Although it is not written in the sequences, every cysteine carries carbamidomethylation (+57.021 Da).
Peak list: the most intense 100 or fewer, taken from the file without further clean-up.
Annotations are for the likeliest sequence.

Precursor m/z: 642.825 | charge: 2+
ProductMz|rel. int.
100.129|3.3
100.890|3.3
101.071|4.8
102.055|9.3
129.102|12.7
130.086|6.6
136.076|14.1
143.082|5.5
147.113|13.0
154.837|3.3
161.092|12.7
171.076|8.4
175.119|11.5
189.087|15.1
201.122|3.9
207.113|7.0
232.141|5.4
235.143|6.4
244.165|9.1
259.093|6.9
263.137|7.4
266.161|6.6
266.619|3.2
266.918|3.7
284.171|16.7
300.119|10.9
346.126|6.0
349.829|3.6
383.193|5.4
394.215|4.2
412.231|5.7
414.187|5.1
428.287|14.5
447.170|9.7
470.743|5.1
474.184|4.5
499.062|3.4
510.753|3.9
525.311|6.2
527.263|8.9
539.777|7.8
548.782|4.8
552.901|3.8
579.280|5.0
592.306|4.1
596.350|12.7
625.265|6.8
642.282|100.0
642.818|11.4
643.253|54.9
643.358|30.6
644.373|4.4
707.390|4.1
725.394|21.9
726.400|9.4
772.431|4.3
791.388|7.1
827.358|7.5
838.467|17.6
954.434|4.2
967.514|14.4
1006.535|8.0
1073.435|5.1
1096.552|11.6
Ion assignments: {"147.11": "y_1", "284.17": "y_2", "412.23": "y_3", "525.31": "y_4", "596.35": "y_5", "725.39": "y_6", "838.47": "y_7", "967.51": "y_8", "1096.55": "y_9", "548.78": "y_9^2", "592.31": "y_10^2", "189.09": "b_2", "447.17": "b_4", "129.10": "y_1-H2O", "130.09": "y_1-NH3", "266.16": "y_2-H2O", "394.22": "y_3-H2O", "707.39": "y_6-H2O", "539.78": "y_9-H2O^2", "171.08": "b_2-H2O", "300.12": "b_3-H2O", "161.09": "a_2", "642.82": "prec^2", "259.09": "int EE", "346.13": "int SEE", "101.07": "imm(Q)", "102.06": "imm(E)", "726.40": "y_6+i"}
Rank 1: TSEEIEALQHK
Confidence: confident, 99%
Competing matches: none found
PTMs: none | Chemical formula: C54H89N15O21 | Theoretical neutral mass: 1283.6357 Da | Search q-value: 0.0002 | Measured neutral mass: 1283.635 Da

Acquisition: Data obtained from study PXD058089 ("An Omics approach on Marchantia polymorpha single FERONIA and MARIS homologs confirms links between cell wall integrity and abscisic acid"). Source species: Marchantia polymorpha. Sample details: run type: fraction series; material: thallus with rhizoids; pooled conditions: Tak-1, Tak-2, Mpfer-1, Mpmri-1; extract: strong cation exchange fractionation; fraction: SCX fraction 5. Enzymatic digestion was performed using trypsin. Mass spectrometer: Q Exactive Plus. Fragmentation method: HCD.